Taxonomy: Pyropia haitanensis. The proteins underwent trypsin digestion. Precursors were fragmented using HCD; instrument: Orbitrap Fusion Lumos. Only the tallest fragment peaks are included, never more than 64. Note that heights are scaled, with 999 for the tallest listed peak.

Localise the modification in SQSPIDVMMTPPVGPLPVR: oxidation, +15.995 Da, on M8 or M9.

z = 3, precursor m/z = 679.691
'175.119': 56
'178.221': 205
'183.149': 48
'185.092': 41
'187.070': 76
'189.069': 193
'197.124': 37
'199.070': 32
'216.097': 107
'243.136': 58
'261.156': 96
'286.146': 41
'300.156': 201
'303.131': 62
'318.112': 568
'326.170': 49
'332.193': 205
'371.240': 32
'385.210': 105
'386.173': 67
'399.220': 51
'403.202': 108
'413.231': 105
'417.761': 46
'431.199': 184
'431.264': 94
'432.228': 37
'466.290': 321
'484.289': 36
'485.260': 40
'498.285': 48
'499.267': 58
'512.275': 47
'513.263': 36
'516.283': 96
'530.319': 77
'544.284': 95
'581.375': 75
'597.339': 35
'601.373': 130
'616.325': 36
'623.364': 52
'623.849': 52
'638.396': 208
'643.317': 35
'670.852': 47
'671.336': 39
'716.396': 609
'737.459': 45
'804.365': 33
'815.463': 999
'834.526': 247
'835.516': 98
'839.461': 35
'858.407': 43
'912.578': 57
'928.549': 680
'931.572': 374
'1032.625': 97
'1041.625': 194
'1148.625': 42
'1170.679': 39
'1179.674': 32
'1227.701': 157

With the modification at M9, the peptide reads SQSPIDVMM[Oxidation]TPPVGPLPVR. M9 accounts for b8 at 858.407 and y11 at 1179.674, which M8 cannot do.

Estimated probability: 90%
Competing matches: SQSPIDVM[Oxidation]MTPPVGPLPVR - 5%
Fragment annotation for the leading candidate:
- y1, 175.12
- b2-17, 199.07
- b2, 216.10
- b3, 303.13
- internal PID, 326.17
- y3, 371.24
- y8^2+, 417.76
- y9^2+, 466.29
- b5, 513.26
- y5, 581.38
- y6, 638.40
- y7, 737.46
- y8, 834.53
- b8, 858.41
- y9, 931.57
- y10, 1032.63
- y11, 1179.67